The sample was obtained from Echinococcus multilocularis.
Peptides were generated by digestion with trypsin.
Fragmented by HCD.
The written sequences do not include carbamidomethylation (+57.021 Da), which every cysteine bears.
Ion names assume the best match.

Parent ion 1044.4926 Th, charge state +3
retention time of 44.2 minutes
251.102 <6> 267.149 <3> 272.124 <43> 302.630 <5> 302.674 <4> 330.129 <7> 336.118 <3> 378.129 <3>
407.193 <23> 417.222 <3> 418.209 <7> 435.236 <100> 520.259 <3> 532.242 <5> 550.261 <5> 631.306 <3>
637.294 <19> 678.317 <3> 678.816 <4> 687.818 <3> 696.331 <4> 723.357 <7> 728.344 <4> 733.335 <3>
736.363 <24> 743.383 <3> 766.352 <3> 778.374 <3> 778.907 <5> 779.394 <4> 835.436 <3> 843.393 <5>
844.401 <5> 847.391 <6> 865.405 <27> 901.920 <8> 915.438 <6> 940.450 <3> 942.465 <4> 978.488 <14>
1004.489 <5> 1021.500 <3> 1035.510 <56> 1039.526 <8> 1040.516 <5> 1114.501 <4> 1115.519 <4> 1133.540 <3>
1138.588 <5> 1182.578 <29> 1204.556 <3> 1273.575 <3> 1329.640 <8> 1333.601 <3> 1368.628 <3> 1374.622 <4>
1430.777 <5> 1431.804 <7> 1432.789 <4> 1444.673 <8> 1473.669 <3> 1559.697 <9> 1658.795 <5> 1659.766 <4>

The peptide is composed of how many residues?
Residue count: 27.

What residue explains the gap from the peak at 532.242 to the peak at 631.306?
The observed gap, 99.064, agrees with the residue mass of valine (V), 99.068.

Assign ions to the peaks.
272.12 → b3
330.13 → internal-VDD
336.12 → internal-GDY
378.13 → internal-DDF
417.22 → y3-H2O
418.21 → y3-NH3
435.24 → y3
532.24 → b5
550.26 → y4
631.31 → b6
637.29 → y5
678.82 → b12-H2O^2+
687.82 → b12^2+
728.34 → b13-H2O^2+
736.36 → y6
778.37 → b7
844.40 → b15^2+
847.39 → y7-H2O
865.41 → y7
901.92 → b16^2+
915.44 → b8
978.49 → y8
1035.51 → y9
1182.58 → y10
1273.58 → b11
1329.64 → y11
1374.62 → b12
1444.67 → y12
1559.70 → y13

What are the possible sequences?
VGDYPVFHKDDTVVDDFFGLEVSDPYR (0.99)